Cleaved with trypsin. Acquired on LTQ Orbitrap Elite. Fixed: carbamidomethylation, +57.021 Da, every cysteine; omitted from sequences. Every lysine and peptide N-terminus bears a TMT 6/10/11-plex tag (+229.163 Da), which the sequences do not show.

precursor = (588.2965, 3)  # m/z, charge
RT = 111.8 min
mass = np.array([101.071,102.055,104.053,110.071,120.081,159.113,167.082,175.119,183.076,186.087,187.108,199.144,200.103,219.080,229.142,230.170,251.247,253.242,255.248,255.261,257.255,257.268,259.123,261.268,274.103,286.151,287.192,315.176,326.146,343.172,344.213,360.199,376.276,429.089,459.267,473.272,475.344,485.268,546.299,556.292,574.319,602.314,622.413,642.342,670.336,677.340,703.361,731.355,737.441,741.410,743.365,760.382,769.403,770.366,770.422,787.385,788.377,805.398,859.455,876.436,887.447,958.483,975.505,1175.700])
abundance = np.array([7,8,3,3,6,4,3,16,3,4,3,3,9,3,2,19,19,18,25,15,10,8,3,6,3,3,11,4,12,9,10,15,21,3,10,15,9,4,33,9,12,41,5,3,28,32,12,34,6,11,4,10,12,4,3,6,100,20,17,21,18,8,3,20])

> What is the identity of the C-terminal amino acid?
It is arginine (R).

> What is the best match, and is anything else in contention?
GWEEGVAQMSVGQR - 99%

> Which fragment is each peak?
- immonium Q, 101.071
- immonium E, 102.055
- immonium M, 104.053
- SV-CO internal, 159.113
- y1, 175.119
- GQ internal, 186.087
- SV internal, 187.108
- AQ internal, 200.103
- MS internal, 219.080
- intact tag, 230.170
- y2-NH3, 286.151
- b1, 287.192
- y3-NH3, 343.172
- y3, 360.199
- y4, 459.267
- b2, 473.272
- y5, 546.299
- a3, 574.319
- b3, 602.314
- y6, 677.340
- a4, 703.361
- b4, 731.355
- a5, 760.382
- b5-H2O, 770.366
- y7-H2O, 787.385
- b5, 788.377
- y7, 805.398
- a6, 859.455
- y8, 876.436
- b6, 887.447
- b7, 958.483
- y9, 975.505
Further peaks fit a co-eluting peptide: NPDGGVVSADFVK/3 at m/z 588.33, with y1 376.276, y2 475.344, b3 556.292, y3 622.413, b5 670.336, y4 737.441, b6 769.403